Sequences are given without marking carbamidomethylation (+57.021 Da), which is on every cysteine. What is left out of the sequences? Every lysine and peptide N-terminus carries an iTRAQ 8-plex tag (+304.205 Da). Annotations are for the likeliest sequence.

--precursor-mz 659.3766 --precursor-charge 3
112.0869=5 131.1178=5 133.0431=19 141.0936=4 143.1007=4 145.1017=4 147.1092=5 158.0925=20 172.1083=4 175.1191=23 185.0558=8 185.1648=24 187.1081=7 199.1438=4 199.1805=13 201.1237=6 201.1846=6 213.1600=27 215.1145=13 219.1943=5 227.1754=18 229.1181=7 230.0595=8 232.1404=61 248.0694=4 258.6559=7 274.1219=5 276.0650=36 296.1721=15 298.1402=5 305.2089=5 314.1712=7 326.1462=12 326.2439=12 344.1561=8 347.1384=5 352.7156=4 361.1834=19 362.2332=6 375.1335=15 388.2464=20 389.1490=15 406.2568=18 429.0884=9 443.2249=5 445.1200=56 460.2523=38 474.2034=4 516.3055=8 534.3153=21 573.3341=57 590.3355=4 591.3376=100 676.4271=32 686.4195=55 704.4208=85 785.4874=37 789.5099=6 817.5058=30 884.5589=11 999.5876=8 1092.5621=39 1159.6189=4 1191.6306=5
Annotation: y1 = 175.12, y2 = 232.14, y3 = 361.18, y4 = 460.25, y5 = 573.33, y6 = 686.42, y7 = 785.49, y8 = 884.56, y9 = 999.59, y10 = 1159.62, b1 = 406.26, b2 = 534.32, b3 = 591.34, b4 = 704.42, b5 = 817.51, b7 = 1092.56, b8 = 1191.63, y1-17 = 158.09, y2-17 = 215.11, y3-17 = 344.16, y4-17 = 443.22, b2-18 = 516.31, a4 = 676.43, a5 = 789.51, internal VI-28 = 185.16, internal VV = 199.14, internal LL-28 = 199.18, internal VE-28 = 201.12, internal VI = 213.16, internal LL = 227.18, internal VE = 229.12, internal CD-28 = 248.07, internal LC = 274.12, internal CD = 276.07, internal DVV = 314.17, internal VIL = 326.24, internal CDV = 375.13, internal LCD = 389.15, internal CDVV = 474.20, R-17 immonium = 112.09, C(cam) immonium = 133.04, cleaved tag = 305.21
Possible sequences:
* TQGLLCDVVILVEGR (99%)
Formula: C79[13C]7H150N23[15N]O26S | Mass error: +0.0 ppm | Share of listed intensity explained: 82% | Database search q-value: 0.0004 | From protein: Zinc finger and BTB domain-containing protein 7A (Zbtb7a, Q9QZ48) | Precursor neutral mass: 1975.108 Da | Order not fixed by the main ion series: none

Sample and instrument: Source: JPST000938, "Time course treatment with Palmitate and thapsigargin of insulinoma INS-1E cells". The sample originates from Rattus rattus. The sample: material: INS-1E insulinoma cells; strain: INS-1E. The proteins underwent trypsin digestion. Instrument: LTQ Orbitrap Velos (fragmentation by HCD).